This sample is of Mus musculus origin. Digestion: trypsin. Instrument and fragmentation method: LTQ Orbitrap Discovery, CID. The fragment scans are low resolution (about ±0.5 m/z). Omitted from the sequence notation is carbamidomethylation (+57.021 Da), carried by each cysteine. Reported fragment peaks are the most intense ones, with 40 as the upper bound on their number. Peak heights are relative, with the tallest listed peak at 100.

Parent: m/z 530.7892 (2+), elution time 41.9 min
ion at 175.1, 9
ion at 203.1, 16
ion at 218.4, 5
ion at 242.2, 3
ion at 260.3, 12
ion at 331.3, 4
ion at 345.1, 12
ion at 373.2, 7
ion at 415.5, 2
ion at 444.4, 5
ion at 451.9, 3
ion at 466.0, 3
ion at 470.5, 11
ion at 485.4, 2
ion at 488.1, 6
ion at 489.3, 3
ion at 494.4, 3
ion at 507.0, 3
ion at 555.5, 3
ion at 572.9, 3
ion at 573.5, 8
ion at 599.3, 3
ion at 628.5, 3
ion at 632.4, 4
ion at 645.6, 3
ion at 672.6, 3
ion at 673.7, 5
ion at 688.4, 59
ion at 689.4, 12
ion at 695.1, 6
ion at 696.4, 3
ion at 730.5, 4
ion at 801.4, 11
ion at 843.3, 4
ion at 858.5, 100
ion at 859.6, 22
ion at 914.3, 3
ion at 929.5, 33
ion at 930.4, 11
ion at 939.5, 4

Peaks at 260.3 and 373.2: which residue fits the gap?
Gap 112.9: leucine or isoleucine (L/I), residue mass 113.1.

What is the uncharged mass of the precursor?
1059.564 Da, found by subtracting 1.00728 from the m/z and multiplying the difference by 2.

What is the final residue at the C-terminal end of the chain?
Lysine (K).

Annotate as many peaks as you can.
[(175.1, "a2+"), (203.1, "b2+"), (218.4, "y2+"), (242.2, "b3-H2O+"), (260.3, "b3+"), (331.3, "y3+"), (345.1, "a4+ or y6++"), (373.2, "b4+"), (444.4, "y4+"), (488.1, "b5+"), (555.5, "y5-H2O+"), (573.5, "y5+"), (599.3, "b6-H2O+"), (688.4, "y6+"), (689.4, "y6+ isotope"), (730.5, "b7+"), (801.4, "y7+"), (858.5, "y8+"), (859.6, "y8+ isotope"), (914.3, "b9+"), (929.5, "y9+"), (930.4, "y9+ isotope")]

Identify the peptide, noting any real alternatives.
MAGLDEIIAK - 0.99